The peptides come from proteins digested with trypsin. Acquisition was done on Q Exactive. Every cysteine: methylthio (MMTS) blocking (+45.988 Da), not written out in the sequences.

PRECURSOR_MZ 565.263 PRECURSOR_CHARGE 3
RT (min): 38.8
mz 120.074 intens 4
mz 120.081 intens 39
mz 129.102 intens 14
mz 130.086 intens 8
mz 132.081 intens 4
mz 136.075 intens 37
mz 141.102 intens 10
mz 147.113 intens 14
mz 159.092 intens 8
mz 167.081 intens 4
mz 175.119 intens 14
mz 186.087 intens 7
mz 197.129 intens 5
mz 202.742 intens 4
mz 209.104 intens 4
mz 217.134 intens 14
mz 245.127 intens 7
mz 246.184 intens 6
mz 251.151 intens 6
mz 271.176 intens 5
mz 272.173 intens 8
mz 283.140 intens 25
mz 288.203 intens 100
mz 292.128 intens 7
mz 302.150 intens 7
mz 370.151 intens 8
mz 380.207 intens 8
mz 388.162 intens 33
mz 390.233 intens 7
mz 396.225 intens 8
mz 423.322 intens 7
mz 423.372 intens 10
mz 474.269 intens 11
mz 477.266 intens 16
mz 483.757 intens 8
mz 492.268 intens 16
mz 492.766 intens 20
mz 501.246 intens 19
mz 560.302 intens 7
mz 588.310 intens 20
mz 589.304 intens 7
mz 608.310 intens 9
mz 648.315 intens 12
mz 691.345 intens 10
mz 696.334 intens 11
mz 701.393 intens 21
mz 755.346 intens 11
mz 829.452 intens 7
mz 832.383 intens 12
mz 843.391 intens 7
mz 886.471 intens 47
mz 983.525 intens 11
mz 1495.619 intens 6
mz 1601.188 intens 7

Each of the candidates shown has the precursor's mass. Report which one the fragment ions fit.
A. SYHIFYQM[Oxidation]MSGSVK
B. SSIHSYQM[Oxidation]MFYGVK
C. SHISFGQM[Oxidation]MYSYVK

Which one? A, SYHIFYQM[Oxidation]MSGSVK.

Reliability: high, 95%
Fragment assignments: 120.081 immonium F, 129.102 y1-18, 130.086 y1-17, 136.075 immonium Y, 147.113 y1, 246.184 y2, 370.151 b3-18, 388.162 b3, 390.233 y4, 477.266 y5, 501.246 b4, 608.310 y6, 648.315 b5, 691.345 y7-64, 755.346 y7